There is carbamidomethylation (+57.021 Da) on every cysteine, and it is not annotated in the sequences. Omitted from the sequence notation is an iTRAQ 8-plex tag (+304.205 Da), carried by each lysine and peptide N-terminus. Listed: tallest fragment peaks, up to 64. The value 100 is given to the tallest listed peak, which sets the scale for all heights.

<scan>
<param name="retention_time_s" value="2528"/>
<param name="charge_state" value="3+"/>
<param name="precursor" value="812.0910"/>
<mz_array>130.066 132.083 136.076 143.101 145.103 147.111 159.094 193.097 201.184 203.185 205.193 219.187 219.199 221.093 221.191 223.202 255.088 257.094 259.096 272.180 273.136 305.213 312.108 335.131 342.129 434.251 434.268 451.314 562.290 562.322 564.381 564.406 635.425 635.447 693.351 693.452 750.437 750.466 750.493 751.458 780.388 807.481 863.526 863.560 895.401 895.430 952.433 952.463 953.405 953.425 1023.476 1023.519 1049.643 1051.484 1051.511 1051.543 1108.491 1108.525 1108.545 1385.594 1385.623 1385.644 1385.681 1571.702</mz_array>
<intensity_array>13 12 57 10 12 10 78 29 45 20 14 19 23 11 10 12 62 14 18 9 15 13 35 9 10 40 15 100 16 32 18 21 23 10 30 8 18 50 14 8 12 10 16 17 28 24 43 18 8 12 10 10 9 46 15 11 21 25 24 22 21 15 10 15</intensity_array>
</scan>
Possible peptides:
  EQMSDGVGYNWIDALK	0.99
PTMs: only the fixed ones
Calculated mass: 2433.2460 Da
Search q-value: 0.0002
Precursor neutral mass: 2433.251 Da
Peak labels: y1 at 451.314; Imm-W at 159.094; Imm-Y at 136.076; y4 at 750.466; b6 at 952.433; b1 at 434.251; b2 at 562.322; b3 at 693.351; GY-CO internal at 193.097; b5 at 895.401; b8 at 1108.525; y2 at 564.406; b10 at 1385.623; y5 at 863.560; b11 at 1571.702; b7 at 1051.511; whole tag at 305.213; b4 at 780.388; GY internal at 221.093; y3 at 635.447; y6 at 1049.643

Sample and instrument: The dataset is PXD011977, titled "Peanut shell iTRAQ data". The sample was obtained from Arachis hypogaea. Conditions of this sample: run type: fraction series; material: shell; extract: high-pH reversed-phase peptide fraction; itraq channels: mixed treatment conditions. Proteins were cut into peptides with trypsin. The measurements were made on TripleTOF 5600.